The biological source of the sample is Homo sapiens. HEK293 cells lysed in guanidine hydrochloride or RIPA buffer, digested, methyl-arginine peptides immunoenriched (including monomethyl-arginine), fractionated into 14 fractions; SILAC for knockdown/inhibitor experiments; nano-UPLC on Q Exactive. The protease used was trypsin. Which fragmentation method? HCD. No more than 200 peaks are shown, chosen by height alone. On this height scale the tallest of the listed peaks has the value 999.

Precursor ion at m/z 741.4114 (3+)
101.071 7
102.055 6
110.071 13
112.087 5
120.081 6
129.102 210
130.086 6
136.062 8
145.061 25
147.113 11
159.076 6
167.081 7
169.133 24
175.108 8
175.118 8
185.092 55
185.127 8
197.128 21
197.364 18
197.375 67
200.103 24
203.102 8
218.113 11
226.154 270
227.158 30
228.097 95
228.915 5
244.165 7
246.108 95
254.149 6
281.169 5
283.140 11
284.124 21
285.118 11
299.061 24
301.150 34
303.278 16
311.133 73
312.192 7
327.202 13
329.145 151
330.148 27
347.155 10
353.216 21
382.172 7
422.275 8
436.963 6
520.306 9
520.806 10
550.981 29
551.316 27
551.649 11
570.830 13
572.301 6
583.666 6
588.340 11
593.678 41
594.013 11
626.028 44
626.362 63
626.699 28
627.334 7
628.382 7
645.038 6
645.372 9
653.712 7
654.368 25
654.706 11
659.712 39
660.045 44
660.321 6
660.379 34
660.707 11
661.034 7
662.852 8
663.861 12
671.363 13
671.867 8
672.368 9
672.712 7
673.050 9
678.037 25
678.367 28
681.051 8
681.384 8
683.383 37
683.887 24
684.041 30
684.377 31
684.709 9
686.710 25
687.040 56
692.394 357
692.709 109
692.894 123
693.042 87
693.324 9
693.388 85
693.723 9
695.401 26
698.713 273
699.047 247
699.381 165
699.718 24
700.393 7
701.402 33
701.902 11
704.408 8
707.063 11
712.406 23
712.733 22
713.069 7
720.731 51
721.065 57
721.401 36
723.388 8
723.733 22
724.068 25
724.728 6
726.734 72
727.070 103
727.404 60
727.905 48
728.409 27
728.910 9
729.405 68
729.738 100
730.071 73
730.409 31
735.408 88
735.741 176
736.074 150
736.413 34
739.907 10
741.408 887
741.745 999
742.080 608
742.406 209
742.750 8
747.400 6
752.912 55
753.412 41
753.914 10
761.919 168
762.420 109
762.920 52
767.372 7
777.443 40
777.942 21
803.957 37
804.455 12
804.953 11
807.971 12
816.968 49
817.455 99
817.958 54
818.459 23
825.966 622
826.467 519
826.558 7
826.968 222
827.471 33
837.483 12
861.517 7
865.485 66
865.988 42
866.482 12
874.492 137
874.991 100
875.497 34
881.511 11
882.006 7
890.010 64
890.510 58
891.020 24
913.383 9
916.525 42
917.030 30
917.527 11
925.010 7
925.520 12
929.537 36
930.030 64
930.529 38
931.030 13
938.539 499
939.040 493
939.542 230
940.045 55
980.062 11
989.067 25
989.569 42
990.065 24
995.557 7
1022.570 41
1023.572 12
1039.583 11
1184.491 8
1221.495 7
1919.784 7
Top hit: SGTTPKPVINSTPGRTPLRDK
Assignment confidence: 99%
Alternatives: nothing close
Molecular formula: C95H164N30O31 | Calculated monoisotopic mass: 2221.2179 Da | Precursor mass error: -2.5 ppm | Matched intensity: 62% | Bond coverage: 13 of 20 | Organism: Homo sapiens | Neutral mass: 2221.212 Da | Residues whose order the peaks leave open: S1-G2, V8-I9, P13-R15, P17-D20
Assigned peaks: imm R-17 = 112.087, y1-18 = 129.102, y1-17 = 130.086, b2 = 145.061, y1 = 147.113, int. GT = 159.076, int. PV-28 = 169.133, int. TT-28 = 175.108, int. TT-18 = 185.092, int. PV = 197.128, int. TT = 203.102, a3 = 218.113, int. PK = 226.154, int. PK 13C = 227.158, b3-18 = 228.097, b3 = 246.108, int. TPL = 312.192, int. TPK = 327.202, b4-18 = 329.145, b4-18 13C = 330.148, b4 = 347.155, int. PKPV = 422.275, y9^2 = 520.306, y9^2 13C = 520.806, y10^2 = 570.830, b6 = 572.301, y5 = 628.382, y18^3 = 659.712, y18^3 13C = 660.045, y18^3 13C2 = 660.379, y12-17^2 = 662.852, y12^2 = 671.363, y12^2 13C = 671.867, y12^2 13C2 = 672.368, y6-17 = 712.406, precursor-18^3 = 735.408, precursor-17^3 = 735.741, precursor-17^3 13C = 736.074, precursor-17^3 13C2 = 736.413, precursor^3 = 741.408, precursor^3 13C = 741.745, precursor^3 13C2 = 742.080, b15^2 = 747.400, y14^2 = 777.443, y14^2 13C = 777.942, y15-18^2 = 816.968, y15-17^2 = 817.455, y15-17^2 13C = 817.958, y15-17^2 13C2 = 818.459, y15^2 = 825.966, y15^2 13C = 826.467, y15^2 13C2 = 826.968, y15^2 13C3 = 827.471, b9 = 881.511, y16^2 = 890.010, y16^2 13C = 890.510, y16^2 13C2 = 891.020, y8-17 = 925.520, y17-18^2 = 929.537, y17-17^2 = 930.030, y17-17^2 13C = 930.529, y17-17^2 13C2 = 931.030, y17^2 = 938.539, y17^2 13C = 939.040, y17^2 13C2 = 939.542, y17^2 13C3 = 940.045, y18-18^2 = 980.062, y18^2 = 989.067, y18^2 13C = 989.569, y18^2 13C2 = 990.065, b10 = 995.557, y9-17 = 1022.570, y9-17 13C = 1023.572, y9 = 1039.583